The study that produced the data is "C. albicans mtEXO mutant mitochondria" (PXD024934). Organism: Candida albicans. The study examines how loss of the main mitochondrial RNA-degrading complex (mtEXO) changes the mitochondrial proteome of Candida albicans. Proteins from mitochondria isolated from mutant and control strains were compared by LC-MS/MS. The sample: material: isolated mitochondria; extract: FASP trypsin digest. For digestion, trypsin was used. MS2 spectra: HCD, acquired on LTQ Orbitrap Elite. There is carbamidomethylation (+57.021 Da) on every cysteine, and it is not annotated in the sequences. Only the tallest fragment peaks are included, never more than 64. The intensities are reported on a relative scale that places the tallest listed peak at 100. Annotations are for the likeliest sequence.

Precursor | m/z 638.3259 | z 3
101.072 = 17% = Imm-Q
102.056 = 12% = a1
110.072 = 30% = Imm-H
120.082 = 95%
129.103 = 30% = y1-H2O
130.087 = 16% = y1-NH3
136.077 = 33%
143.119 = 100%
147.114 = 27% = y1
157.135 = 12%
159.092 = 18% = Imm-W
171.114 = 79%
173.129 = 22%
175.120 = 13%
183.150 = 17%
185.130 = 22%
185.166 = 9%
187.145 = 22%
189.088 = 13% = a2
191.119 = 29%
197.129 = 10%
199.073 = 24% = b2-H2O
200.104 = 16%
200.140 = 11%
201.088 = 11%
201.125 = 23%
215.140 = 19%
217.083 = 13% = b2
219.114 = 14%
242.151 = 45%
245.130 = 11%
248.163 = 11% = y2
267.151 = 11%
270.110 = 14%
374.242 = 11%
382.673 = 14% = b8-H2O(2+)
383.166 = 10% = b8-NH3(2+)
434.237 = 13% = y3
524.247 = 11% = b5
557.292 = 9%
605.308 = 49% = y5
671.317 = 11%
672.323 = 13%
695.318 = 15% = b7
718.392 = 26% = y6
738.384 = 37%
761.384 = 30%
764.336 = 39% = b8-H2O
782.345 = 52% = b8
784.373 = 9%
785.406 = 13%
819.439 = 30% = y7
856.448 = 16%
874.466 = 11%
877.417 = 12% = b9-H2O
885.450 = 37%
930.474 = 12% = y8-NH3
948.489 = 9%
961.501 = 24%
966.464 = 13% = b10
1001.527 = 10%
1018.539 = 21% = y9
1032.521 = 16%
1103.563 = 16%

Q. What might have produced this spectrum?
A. ESHGLGNSIAQTIGNWTK
Reliability: high